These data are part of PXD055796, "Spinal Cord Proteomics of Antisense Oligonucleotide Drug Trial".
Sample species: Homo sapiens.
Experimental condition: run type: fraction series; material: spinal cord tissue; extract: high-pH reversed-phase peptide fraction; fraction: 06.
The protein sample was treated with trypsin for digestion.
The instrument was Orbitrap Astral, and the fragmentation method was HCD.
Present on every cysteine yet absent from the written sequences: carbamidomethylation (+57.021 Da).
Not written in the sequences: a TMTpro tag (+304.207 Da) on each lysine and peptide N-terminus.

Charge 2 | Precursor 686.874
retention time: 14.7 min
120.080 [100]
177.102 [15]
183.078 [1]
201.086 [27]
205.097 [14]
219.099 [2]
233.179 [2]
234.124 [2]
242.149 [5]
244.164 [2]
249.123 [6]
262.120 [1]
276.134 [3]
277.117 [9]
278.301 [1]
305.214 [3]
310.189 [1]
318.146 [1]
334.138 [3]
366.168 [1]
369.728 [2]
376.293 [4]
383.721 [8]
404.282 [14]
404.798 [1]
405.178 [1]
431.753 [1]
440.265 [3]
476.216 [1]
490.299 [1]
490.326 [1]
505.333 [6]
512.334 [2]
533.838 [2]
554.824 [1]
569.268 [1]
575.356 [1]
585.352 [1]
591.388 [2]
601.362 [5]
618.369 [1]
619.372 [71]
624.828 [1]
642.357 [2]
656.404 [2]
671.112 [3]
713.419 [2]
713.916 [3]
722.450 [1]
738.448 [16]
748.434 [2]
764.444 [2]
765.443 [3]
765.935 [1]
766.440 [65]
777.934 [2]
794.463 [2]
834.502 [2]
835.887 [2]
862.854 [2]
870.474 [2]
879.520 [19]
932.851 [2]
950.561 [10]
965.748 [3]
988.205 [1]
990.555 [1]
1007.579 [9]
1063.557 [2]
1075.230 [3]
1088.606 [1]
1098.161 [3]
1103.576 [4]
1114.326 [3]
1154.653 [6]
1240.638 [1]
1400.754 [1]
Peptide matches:
* VTNFLAGFEA, very strong, 99%
Formula: C58[13C]7H98N12[15N]2O18
Monoisotopic mass: 1371.7359 Da
Explained intensity: 82%
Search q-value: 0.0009
Neutral mass: 1371.733 Da
Cleavage: one end was not made by the enzyme
Order taken from the database: E9-A10
Peak identities:
  219.10 y2
  366.17 y3
  404.28 b1
  505.33 b2
  619.37 b3
  766.44 b4
  879.52 b5
  950.56 b6
  1007.58 b7
  1154.65 b8
  201.09 y2-H2O
  405.18 y4-H2O
  476.22 y5-H2O
  601.36 b3-H2O
  748.43 b4-H2O
  990.56 b7-NH3
  376.29 a1
  591.39 a3
  738.45 a4
  177.10 internal GF-CO
  205.10 internal GF
  234.12 internal NF-CO
  242.15 internal LAG
  249.12 internal FE-CO
  262.12 internal NF
  276.13 internal AGF
  277.12 internal FE
  334.14 internal GFE
  120.08 immonium F
  305.21 intact tag